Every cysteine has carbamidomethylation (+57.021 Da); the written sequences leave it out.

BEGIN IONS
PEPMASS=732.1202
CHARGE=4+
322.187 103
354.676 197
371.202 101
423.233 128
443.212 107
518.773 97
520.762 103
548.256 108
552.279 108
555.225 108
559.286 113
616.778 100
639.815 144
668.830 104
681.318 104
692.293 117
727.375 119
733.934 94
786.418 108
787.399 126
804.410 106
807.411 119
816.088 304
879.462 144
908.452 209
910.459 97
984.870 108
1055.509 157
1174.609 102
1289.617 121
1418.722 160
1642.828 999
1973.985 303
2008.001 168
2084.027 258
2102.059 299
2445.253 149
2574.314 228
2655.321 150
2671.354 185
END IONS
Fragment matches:
y14	1642.828
y8	908.452
y9	1055.509
y3	423.233
y11	1289.617
b6-NH3	692.293
int(PFVQS)	559.286
y4	552.279
y5	681.318
y2	322.187
Sequences that fit: {"[Gln->pyro-Glu]-QQPQPFVQSM[Oxidation]LPQKPHFGAVEETFR": "probable"}
Modifications: cyclisation to pyroglutamate on the N-terminus and oxidation on M10; Mass error: +8.1 ppm; Matched intensity: 32%; Cleavages seen: 8 of 24; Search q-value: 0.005; Source protein: Hydroxysteroid dehydrogenase-like protein 2 (Hsdl2, Q2TPA8); Location: 363-387; Order taken from the database: Q1-L11, P12-K14, P15-H16, G18-V20, F24-R25

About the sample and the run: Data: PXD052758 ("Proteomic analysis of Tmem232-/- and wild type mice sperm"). Taxonomy: Mus musculus. Conditions of this sample: material: sperm from caudal epididymis; time: 8 weeks old; multiplexed genotypes: Tmem232 knockout and wild type. The digestion used trypsin. Note that the instrument was timsTOF Pro. Charge deconvolution was applied to those fragments whose charge was readable.